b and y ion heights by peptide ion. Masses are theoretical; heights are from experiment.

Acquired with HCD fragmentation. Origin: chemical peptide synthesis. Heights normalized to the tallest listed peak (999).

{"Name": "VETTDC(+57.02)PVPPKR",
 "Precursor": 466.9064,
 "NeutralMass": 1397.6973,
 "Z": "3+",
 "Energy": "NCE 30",
 "moz": [175.119, 229.118, 249.163, 330.166, 347.224, 400.267, 427.239, 484.753, 497.319, 535.277, 546.241, 585.800, 596.388, 650.322, 693.441, 706.271, 853.471, 968.498, 1069.546],
 "ab": [80, 200, 90, 20, 40, 100, 130, 50, 999, 60, 10, 180, 50, 50, 480, 50, 80, 70, 20],
 "annotation": ["y1", "b2", "y4^2", "b3", "y6^2", "y3", "y7^2", "y8^2", "y4", "y9^2", "b5", "y10^2", "y5", "y11^2", "y6", "b6", "y7", "y8", "y9"]}

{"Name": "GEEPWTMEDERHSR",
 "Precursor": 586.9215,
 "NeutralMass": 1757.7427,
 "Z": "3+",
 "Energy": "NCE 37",
 "moz": [175.119, 187.071, 262.151, 278.159, 316.114, 342.680, 399.210, 400.194, 464.715, 530.235, 555.311, 580.759, 673.799, 684.354, 722.325, 786.847, 799.381, 928.423, 1059.464, 1160.511],
 "ab": [210, 609, 70, 100, 40, 649, 200, 110, 90, 300, 60, 909, 909, 130, 999, 100, 30, 20, 20, 20],
 "annotation": ["y1", "b2", "y2", "y4^2", "b3", "y5^2", "y3", "y6^2", "y7^2", "y8^2", "y4", "y9^2", "y10^2", "y5", "y11^2", "y12^2", "y6", "y7", "y8", "y9"]}

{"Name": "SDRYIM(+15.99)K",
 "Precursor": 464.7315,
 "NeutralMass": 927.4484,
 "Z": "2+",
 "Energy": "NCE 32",
 "moz": [147.113, 203.066, 294.148, 318.161, 359.167, 363.702, 391.679, 407.232, 421.215, 522.231, 570.296, 635.315, 726.397, 782.350],
 "ab": [470, 40, 220, 50, 210, 200, 20, 30, 20, 380, 20, 999, 20, 270],
 "annotation": ["y1", "b2", "y2", "b5^2", "b3", "y5^2", "b6^2", "y3", "y6^2", "b4", "y4", "b5", "y5", "b6"]}

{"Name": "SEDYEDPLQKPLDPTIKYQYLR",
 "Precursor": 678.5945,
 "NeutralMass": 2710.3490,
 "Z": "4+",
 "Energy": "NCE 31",
 "moz": [175.119, 217.082, 288.203, 332.109, 435.745, 451.266, 492.287, 495.172, 502.949, 542.811, 579.325, 591.338, 624.215, 648.851, 658.379, 696.721, 705.393, 739.242, 739.735, 742.388, 753.919, 794.090, 817.967, 832.432, 870.483, 875.446, 881.996, 938.538, 983.567, 987.065, 1044.578, 1084.615, 1109.099, 1181.668, 1296.695, 1506.832],
 "ab": [50, 440, 10, 250, 60, 40, 60, 20, 10, 40, 70, 999, 20, 40, 230, 60, 20, 10, 60, 310, 310, 60, 120, 110, 200, 10, 40, 20, 80, 130, 40, 30, 20, 130, 20, 80],
 "annotation": ["y1", "b2", "y2", "b3", "y6^2", "y3", "y7^2", "b4", "y12^3", "y8^2", "y4", "y9^2", "b5", "y10^2", "y16^3", "y17^3", "y11^2", "b6", "y18^3", "y5", "y12^2", "y19^3", "y13^2", "y20^3", "y6", "y21^3", "y14^2", "y15^2", "y7", "y16^2", "y17^2", "y8", "y18^2", "y9", "y10", "y12"]}

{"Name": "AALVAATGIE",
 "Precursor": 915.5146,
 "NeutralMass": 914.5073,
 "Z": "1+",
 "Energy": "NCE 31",
 "moz": [143.081, 148.060, 256.166, 261.145, 318.166, 355.234, 419.214, 426.271, 490.251, 497.308, 561.288, 598.356, 655.377, 660.356, 768.461],
 "ab": [60, 150, 999, 140, 50, 769, 190, 749, 130, 410, 70, 220, 310, 50, 50],
 "annotation": ["b2", "y1", "b3", "y2", "y3", "b4", "y4", "b5", "y5", "b6", "y6", "b7", "b8", "y7", "b9"]}

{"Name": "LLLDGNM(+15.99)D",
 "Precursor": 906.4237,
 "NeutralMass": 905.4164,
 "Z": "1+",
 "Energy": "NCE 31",
 "moz": [227.175, 281.080, 340.259, 395.123, 452.145, 455.286, 567.172, 626.351, 680.256],
 "ab": [829, 999, 100, 330, 250, 130, 380, 160, 400],
 "annotation": ["b2", "y2", "b3", "y3", "y4", "b4", "y5", "b6", "y6"]}

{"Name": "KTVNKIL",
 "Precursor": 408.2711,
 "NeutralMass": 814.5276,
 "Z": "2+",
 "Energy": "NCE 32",
 "moz": [132.102, 230.150, 245.186, 286.182, 329.218, 342.724, 373.281, 443.261, 487.324, 571.356, 586.392, 684.440, 687.440],
 "ab": [362, 69, 172, 34, 258, 155, 155, 344, 103, 999, 103, 138, 172],
 "annotation": ["y1", "b2", "y2", "b5^2", "b3", "b6^2", "y3", "b4", "y4", "b5", "y5", "b6", "y6"]}

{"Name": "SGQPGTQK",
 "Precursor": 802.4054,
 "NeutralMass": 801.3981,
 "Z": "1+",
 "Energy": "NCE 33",
 "moz": [145.061, 273.119, 275.171, 376.219, 433.241, 528.241, 530.293, 656.300, 658.352],
 "ab": [10, 80, 50, 60, 40, 60, 999, 30, 20],
 "annotation": ["b2", "b3", "y2", "y3", "y4", "b6", "y5", "b7", "y6"]}

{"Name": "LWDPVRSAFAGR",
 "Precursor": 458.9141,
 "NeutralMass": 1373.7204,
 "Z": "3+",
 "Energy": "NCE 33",
 "moz": [175.119, 300.171, 480.772, 538.286, 608.315, 631.325],
 "ab": [20, 30, 999, 210, 30, 200],
 "annotation": ["y1", "b2", "y9^2", "y10^2", "y6", "y11^2"]}

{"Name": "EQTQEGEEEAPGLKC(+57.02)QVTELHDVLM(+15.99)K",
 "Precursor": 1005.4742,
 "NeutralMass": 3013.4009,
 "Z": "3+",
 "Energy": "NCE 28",
 "moz": [147.113, 258.108, 294.148, 359.156, 407.232, 487.215, 506.301, 616.257, 621.328, 758.387, 808.910, 871.471, 942.490, 1000.513, 1060.406, 1101.561, 1107.051, 1171.572, 1200.083, 1264.604, 1328.633, 1488.719],
 "ab": [55, 389, 166, 278, 139, 55, 139, 83, 139, 194, 111, 83, 999, 83, 55, 250, 222, 139, 583, 361, 139, 83],
 "annotation": ["y1", "b2", "y2", "b3", "y3", "b4", "y4", "b5", "y5", "y6", "y13^2", "y7", "y16^2", "y8", "b9", "y9", "y19^2", "y20^2", "y21^2", "y22^2", "y23^2", "y12"]}

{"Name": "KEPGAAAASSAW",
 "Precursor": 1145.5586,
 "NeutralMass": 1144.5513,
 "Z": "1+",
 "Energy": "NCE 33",
 "moz": [205.097, 258.145, 276.134, 355.198, 363.166, 412.219, 450.198, 483.256, 521.235, 554.293, 592.273, 625.330, 663.310, 696.367, 783.400, 791.368, 870.432, 888.421, 941.469, 1017.464],
 "ab": [50, 130, 60, 20, 10, 40, 40, 200, 40, 260, 50, 300, 20, 330, 190, 20, 240, 999, 250, 20],
 "annotation": ["y1", "b2", "y2", "b3", "y3", "b4", "y4", "b5", "y5", "b6", "y6", "b7", "y7", "b8", "b9", "y9", "b10", "y10", "b11", "y11"]}

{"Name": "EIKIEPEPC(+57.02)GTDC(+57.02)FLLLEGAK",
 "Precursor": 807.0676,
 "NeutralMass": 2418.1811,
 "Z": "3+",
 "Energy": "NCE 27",
 "moz": [147.113, 218.150, 243.134, 275.171, 371.229, 372.237, 404.214, 484.313, 517.298, 525.786, 613.356, 627.805, 630.382, 685.319, 710.408, 742.350, 743.466, 765.334, 790.876, 838.868, 839.451, 890.535, 895.410, 903.924, 951.952, 1050.565, 1089.035, 1096.534, 1153.556, 1165.592, 1254.604, 1266.640, 1323.661, 1369.630, 1483.692, 1580.745],
 "ab": [40, 20, 40, 140, 80, 20, 150, 60, 190, 40, 200, 20, 210, 20, 30, 40, 180, 10, 999, 30, 410, 170, 80, 90, 20, 170, 50, 30, 10, 150, 10, 50, 180, 10, 30, 60],
 "annotation": ["y1", "y2", "b2", "y3", "b3", "y7^2", "y4", "b4", "y5", "y9^2", "b5", "b11^2", "y6", "b12^2", "b6", "y13^2", "y7", "b13^2", "y14^2", "b14^2", "b7", "y8", "b15^2", "y16^2", "b16^2", "y9", "y19^2", "b9", "b10", "y10", "b11", "y11", "y12", "b12", "y13", "y14"]}